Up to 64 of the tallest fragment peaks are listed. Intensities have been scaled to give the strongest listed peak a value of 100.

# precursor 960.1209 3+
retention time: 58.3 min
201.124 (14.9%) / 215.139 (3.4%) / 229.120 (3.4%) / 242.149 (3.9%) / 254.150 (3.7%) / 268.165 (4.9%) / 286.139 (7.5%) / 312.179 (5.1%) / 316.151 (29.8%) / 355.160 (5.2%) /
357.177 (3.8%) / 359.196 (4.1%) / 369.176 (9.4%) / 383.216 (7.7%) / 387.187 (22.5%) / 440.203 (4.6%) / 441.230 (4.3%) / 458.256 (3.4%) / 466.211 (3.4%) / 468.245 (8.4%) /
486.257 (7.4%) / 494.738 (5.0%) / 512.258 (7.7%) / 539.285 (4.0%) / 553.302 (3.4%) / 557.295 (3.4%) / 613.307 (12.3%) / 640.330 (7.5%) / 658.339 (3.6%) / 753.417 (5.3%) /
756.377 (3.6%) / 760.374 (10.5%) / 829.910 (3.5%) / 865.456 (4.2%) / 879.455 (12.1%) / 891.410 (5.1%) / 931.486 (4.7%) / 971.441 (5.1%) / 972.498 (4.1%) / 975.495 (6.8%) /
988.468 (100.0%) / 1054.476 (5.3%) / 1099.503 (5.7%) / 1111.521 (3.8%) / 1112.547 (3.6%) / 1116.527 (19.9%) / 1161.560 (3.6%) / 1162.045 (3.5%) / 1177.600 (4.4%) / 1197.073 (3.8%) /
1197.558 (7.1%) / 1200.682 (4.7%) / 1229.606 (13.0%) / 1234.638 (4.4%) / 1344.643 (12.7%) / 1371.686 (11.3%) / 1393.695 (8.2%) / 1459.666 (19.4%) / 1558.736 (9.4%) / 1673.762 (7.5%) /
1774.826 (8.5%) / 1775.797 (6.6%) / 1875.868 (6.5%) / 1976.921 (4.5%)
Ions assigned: 988.47 = y8+ | 316.15 = b3+ | 387.19 = b4+ | 1116.53 = y9+ | 1459.67 = y12+ | 201.12 = b2+ | 1229.61 = y10+ | 1344.64 = y11+ | 613.31 = y5+ | 760.37 = y6+ | 369.18 = b4-H2O+ | 1558.74 = y13+ | 468.25 = b5-H2O+ | 512.26 = y4+ | 383.22 = y3+ | 1673.76 = y14+ | 640.33 = b7-H2O+ | 286.14 = int(DAV) | 486.26 = b5+ | 1875.87 = y16+ | 1099.50 = y9-NH3+ | 1054.48 = y18++ | 753.42 = b8-H2O+ | 891.41 = y7+ | 312.18 = y2+ | 971.44 = y8-NH3+ | 494.74 = y8++ | 1976.92 = y17+ | 359.20 = a4+ | 539.29 = b6-H2O+ | 242.15 = int(LQ) | 357.18 = int(DLQ) | 1197.07 = y21++ | 658.34 = b7+ | 215.14 = int(TI) | 229.12 = int(LD) | 557.30 = b6+
Matches:
- SLDAVATIMTTTDVDDLQPMFTEAHR (confidence 0.99)
PTMs: none; Molecular formula: C122H196N32O44S2; Precursor error: -4.0 ppm; Explained intensity: 74%; Bond coverage: 22 of 25; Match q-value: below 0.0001; Species: Frankia alni; Neutral mass: 2877.341 Da; Residues the ladder does not order: S1-L2, H25-R26

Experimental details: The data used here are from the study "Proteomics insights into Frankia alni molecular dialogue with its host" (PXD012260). The sample material stems from Frankia alni ACN14a. Recorded for this sample: strain: ACN14a. Proteins were subjected to digestion with trypsin. Acquired on Q Exactive.